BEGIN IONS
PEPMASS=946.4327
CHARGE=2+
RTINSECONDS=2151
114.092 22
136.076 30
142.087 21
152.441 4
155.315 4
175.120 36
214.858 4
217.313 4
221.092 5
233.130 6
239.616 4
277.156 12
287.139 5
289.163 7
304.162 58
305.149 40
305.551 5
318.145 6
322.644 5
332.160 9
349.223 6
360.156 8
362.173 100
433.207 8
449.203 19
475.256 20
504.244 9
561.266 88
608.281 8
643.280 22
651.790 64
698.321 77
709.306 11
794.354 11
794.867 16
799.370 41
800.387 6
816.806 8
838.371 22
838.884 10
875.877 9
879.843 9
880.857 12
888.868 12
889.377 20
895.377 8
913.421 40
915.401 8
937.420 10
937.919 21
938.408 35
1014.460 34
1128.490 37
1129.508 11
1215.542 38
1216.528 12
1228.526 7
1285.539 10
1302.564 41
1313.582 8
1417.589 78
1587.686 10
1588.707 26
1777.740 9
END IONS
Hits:
1. [+42.0106]-VYGIDSSNTNTHGAEER, probability 0.99
Molecular formula: C77H118N24O32
Monoisotopic mass: 1890.8344 Da
From protein: Probable methyltransferase-like protein 25 (METTL25, Q8N6Q8)
Position in protein: 200-216
Neutral mass: 1890.851 Da
Fragment ions:
| m/z | ion |
|---|---|
| 114.092 | a1 |
| 136.076 | imm Y |
| 142.087 | b1 |
| 175.120 | y1 |
| 221.092 | YG internal |
| 277.156 | a2 |
| 287.139 | b2-18 |
| 304.162 | y2 |
| 305.149 | b2 |
| 362.173 | b3 |
| 433.207 | y3 |
| 449.203 | YGID internal |
| 475.256 | b4 |
| 504.244 | y4 |
| 561.266 | y5 |
| 608.281 | y11^2+ |
| 643.280 | y12-17^2+ |
| 651.790 | y12^2+ |
| 698.321 | y6 |
| 709.306 | y13^2+ |
| 794.354 | y15^2+ |
| 799.370 | y7 |
| 875.877 | y16^2+ |
| 913.421 | y8 |
| 937.420 | precursor-18^2+ |
| 937.919 | precursor-17^2+ |
| 1014.460 | y9 |
| 1128.490 | y10 |
| 1215.542 | y11 |
| 1285.539 | y12-17 |
| 1302.564 | y12 |
| 1313.582 | b12-18 |
| 1417.589 | y13 |
| 1587.686 | y15 |
| 1588.707 | b15 |

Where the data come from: The sample was obtained from Homo sapiens. The proteins had been digested by trypsin. Fragmentation mode: HCD.